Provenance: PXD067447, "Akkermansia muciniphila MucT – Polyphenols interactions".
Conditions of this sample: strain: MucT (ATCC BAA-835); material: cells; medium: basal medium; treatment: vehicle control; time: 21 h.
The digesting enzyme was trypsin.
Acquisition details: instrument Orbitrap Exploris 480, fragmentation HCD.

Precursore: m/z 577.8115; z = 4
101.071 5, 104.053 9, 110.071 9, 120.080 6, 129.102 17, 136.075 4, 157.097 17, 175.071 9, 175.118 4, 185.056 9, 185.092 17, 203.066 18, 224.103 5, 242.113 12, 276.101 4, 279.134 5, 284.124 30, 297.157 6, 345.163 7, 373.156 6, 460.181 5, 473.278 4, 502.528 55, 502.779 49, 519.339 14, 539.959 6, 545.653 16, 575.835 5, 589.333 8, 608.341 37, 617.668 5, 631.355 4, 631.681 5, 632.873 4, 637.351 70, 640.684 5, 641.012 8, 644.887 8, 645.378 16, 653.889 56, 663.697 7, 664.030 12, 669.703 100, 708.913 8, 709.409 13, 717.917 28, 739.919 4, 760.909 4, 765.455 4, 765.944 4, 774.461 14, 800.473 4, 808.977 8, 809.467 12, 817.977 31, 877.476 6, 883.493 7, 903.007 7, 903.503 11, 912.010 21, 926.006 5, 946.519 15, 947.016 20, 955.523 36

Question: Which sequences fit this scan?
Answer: DSVPSGMSIQPGDRVQLLRPR [99%]

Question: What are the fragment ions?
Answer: [(669.703, "y18^3"), (637.351, "y17^3"), (653.889, "y11^2"), (502.528, "y18^4"), (502.779, "y18^4+i"), (608.341, "y16^3"), (955.523, "y17^2"), (817.977, "y14^2"), (284.124, "b3-H2O"), (717.917, "y12^2"), (912.010, "y16^2"), (947.016, "y17-NH3^2"), (203.066, "b2"), (185.092, "PS internal"), (157.097, "PS-CO internal"), (545.653, "y14^3"), (645.378, "y11-NH3^2"), (946.519, "y17-H2O^2"), (519.339, "y8^2"), (774.461, "y13^2"), (709.409, "y12-NH3^2"), (242.113, "PSG internal"), (809.467, "y14-NH3^2"), (903.503, "y16-NH3^2"), (104.053, "M immonium"), (185.056, "b2-H2O"), (175.071, "a2"), (644.887, "y11-H2O^2"), (708.913, "y12-H2O^2"), (589.333, "y15^3"), (808.977, "y14-H2O^2"), (903.007, "y16-H2O^2"), (883.493, "y15^2"), (373.156, "PSGM internal"), (101.071, "Q immonium"), (224.103, "PSG-H2O internal"), (765.944, "y13-NH3^2"), (276.101, "SGM internal"), (175.118, "y1"), (765.455, "y13-H2O^2")]